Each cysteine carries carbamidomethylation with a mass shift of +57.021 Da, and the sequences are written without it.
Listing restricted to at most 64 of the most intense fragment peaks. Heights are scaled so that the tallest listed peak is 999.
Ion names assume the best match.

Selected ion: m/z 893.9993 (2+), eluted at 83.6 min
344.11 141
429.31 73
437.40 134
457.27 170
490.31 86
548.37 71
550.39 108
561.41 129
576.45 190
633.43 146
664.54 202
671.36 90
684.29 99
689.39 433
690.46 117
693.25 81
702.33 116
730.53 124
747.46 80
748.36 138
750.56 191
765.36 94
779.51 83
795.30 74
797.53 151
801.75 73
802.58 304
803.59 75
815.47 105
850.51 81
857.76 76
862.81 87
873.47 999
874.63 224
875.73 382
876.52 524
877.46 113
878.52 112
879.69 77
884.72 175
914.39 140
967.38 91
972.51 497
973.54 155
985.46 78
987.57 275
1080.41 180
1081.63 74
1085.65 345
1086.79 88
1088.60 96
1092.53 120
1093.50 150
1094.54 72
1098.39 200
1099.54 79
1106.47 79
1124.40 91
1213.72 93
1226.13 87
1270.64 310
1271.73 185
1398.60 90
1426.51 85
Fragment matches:
344.11: y3-NH3+
437.40: y8++
490.31: y4+
561.41: y5+
671.36: y6-H2O+
684.29: b7-H2O+
689.39: y6+
690.46: y6+ isotope
702.33: b7+
750.56: y14++
802.58: y7+
803.59: y7+ isotope
815.47: b8+
873.47: y8+
874.63: y8+ isotope
914.39: b9+
967.38: b10-H2O+
972.51: y9+
973.54: y9+ isotope
985.46: b10+
1085.65: y10+
1086.79: y10+ isotope
1098.39: b11+
1099.54: b11+ isotope
1213.72: y11+
1270.64: y12+
1271.73: y12+ isotope
1398.60: y13+
1426.51: b14+
Proposed peptide: TSVTQGQLVAIQAELTK - secure, 99%
Mods: none; Elemental formula: C77H135N21O27; Protein's organism: Saccharomyces cerevisiae; Precursor neutral mass: 1785.984 Da

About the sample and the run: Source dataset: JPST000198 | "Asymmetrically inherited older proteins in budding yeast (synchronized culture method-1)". The sample comes from Saccharomyces cerevisiae. Sample details: material: mother cells; treatment: alpha-factor synchronization; time: one cell cycle after G1 release; fraction: fraction 10. Protein digestion was performed with trypsin. Instrument | LTQ Orbitrap. Fragment m/z values are accurate only to about 0.5.